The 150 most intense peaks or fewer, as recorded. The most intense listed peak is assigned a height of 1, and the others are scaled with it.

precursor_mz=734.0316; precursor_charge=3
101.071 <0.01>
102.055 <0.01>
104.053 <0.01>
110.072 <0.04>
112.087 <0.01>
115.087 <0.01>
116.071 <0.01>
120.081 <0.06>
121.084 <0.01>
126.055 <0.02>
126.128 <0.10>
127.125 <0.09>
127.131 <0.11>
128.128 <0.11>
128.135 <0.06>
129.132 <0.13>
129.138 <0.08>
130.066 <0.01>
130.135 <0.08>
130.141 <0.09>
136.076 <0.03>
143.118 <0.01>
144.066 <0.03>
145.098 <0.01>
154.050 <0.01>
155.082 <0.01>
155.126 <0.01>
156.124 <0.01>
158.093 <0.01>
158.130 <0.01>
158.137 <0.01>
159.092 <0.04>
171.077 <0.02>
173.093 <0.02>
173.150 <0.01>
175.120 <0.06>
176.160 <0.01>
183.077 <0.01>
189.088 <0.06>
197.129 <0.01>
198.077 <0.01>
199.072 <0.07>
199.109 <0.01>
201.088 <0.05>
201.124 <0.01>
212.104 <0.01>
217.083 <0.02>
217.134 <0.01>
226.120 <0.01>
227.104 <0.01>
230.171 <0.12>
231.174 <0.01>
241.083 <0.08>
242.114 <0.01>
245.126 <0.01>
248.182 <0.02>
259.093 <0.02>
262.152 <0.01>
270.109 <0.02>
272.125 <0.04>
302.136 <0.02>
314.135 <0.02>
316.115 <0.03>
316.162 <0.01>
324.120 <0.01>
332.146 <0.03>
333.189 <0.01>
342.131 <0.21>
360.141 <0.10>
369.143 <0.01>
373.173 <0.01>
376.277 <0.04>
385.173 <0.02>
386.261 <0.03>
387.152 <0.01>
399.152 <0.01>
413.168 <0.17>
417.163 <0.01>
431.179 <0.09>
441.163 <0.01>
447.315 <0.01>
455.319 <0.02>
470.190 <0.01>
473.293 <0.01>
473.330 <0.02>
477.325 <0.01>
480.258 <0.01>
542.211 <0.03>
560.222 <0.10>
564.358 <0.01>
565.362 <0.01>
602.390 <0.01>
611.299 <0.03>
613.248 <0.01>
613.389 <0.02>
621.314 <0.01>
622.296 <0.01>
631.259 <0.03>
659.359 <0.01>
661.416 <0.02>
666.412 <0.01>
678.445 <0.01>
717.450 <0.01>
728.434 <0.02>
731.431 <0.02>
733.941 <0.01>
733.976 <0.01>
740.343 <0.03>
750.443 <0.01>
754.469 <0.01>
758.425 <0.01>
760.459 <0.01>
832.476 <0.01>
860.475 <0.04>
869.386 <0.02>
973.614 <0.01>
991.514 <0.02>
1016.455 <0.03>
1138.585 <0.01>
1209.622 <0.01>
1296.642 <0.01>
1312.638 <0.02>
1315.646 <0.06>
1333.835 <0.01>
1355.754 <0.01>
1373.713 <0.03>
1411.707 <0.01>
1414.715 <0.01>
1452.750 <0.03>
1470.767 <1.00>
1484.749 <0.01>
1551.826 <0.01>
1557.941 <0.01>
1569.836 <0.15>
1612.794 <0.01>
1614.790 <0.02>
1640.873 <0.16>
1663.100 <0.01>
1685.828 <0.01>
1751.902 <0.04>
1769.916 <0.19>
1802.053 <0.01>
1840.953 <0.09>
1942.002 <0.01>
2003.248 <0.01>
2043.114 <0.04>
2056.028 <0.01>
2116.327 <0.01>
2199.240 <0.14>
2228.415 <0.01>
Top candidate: (+42.01)-TDTAEAVPK(+229.16)FEEMFASR
P(correct): 0.99
Close rivals: none found
Modified residues: acetylation on the N-terminus and a TMT 6/10/11-plex tag on K9 | Backbone bonds with an ion: 16 of 16 | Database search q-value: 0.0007 | Protein: RNA guanine-N7 methyltransferase activating subunit (RAMAC, Q9BTL3) | Position in protein: 2-18 | Neutral mass: 2199.073 Da | Residues the ladder does not order: none
Ion assignments: 1470.77 = y10+ | 342.13 = b3-H2O+ | 1769.92 = y13+ | 413.17 = b4-H2O+ | 1640.87 = y12+ | 1569.84 = y11+ | 129.13 = reporter ion | 230.17 = whole tag | 127.13 = reporter ion | 128.13 = reporter ion | 560.22 = b5+ | 360.14 = b3+ | 126.13 = reporter ion | 431.18 = b4+ | 127.13 = reporter ion | 1840.95 = y14+ | 130.14 = reporter ion | 129.14 = reporter ion | 241.08 = b2-H2O+ | 130.14 = reporter ion | 199.07 = DT-H2O internal | 175.12 = y1+ | 120.08 = imm(F) | 189.09 = DT-CO internal | 128.14 = reporter ion | 201.09 = AE internal | 860.48 = PK(+229.16)FEE internal | 1751.90 = y13-H2O+ | 272.13 = AEA internal | 611.30 = y5+ | 631.26 = b6+ | 1373.71 = y9+ | 332.15 = a3+ | 1016.46 = y8+ | 1452.75 = y10-H2O+ | 740.34 = y6+ | 542.21 = b5-H2O+ | 144.07 = b1+ | 173.09 = TA internal | 991.51 = PK(+229.16)FEEM internal | 302.14 = TAE internal | 731.43 = PK(+229.16)FE internal | 869.39 = y7+ | 455.32 = PK(+229.16) internal | 217.08 = DT internal | 259.09 = b2+ | 480.26 = y4+ | 158.09 = y1-NH3+ | 1942.00 = y15+ | 102.06 = imm(E) | 245.13 = y2-NH3+ | 262.15 = y2+ | 333.19 = y3+ | 116.07 = a1+ | 417.16 = DTAE internal | 602.39 = PK(+229.16)F internal | 145.10 = TA-CO internal | 373.17 = TAEA internal | 231.17 = whole tag M+1 | 155.08 = TA-H2O internal | 613.25 = b6-H2O+ | 104.05 = imm(M) | 112.09 = imm(R-NH3) | 183.08 = AE-H2O internal | 1551.83 = y11-H2O+ | 316.16 = y3-NH3+ | 197.13 = VP internal | 121.08 = imm(F) M+1

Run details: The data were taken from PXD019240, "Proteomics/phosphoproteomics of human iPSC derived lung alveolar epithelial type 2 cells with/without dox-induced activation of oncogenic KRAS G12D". Biological source: Homo sapiens. Sample details: strain: iPSC line with NKX2-1 GFP and SFTPC tdTomato reporters; material: iPSC-derived alveolar epithelial type 2 cells; genotype: doxycycline-inducible KRAS G12D in AAVS1; extract: whole proteome; tmt mix: doxycycline vs vehicle. Protein digestion was performed with trypsin. Acquisition was done on Q Exactive HF-X. Note that fragments of known charge are reported as if singly charged.